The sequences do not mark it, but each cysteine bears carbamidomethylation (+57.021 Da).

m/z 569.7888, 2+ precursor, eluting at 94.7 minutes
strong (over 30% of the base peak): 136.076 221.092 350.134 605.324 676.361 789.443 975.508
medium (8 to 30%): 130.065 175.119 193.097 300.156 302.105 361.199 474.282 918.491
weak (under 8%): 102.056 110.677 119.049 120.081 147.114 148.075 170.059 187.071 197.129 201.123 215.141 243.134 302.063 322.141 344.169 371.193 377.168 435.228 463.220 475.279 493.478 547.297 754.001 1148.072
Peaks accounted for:
- imm E, 102.056
- imm Y, 136.076
- y1, 175.119
- internal GE, 187.071
- a2, 193.097
- internal EL-CO, 215.141
- b2, 221.092
- internal EL, 243.134
- internal GEL, 300.156
- a3, 322.141
- y2-NH3, 344.169
- b3, 350.134
- y2, 361.199
- internal GELA, 371.193
- a4, 435.228
- b4, 463.220
- y3, 474.282
- y4, 605.324
- y5, 676.361
- y6, 789.443
- y7, 918.491
- y8, 975.508
Sequence: YGELAMIWR (firm)
Formula: C53H79N13O13S
Theoretical neutral mass: 1137.5641 Da
From protein: 6-phosphogluconate dehydrogenase, decarboxylating (BSQ49_07235, A0A3Q8CDJ1)
Protein positions: 356-364

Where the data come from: Label-free proteomics of water kefir lactic acid bacteria (Lactobacillus nagelii and Lactobacillus hordei) grown alone or in co-culture with Saccharomyces cerevisiae, to predict metabolic exchange between bacteria and yeast. Cultures were grown in water kefir medium for 10 h in triplicate; this dataset holds a single-culture L. hordei run. Sample details: organism: Liquorilactobacillus hordei; strain: TMW 1.1822; material: whole culture cells; treatment: none (single culture); time: 10 hour; medium: water kefir medium. Proteolysis: trypsin. Acquisition details: instrument Q Exactive HF, fragmentation HCD.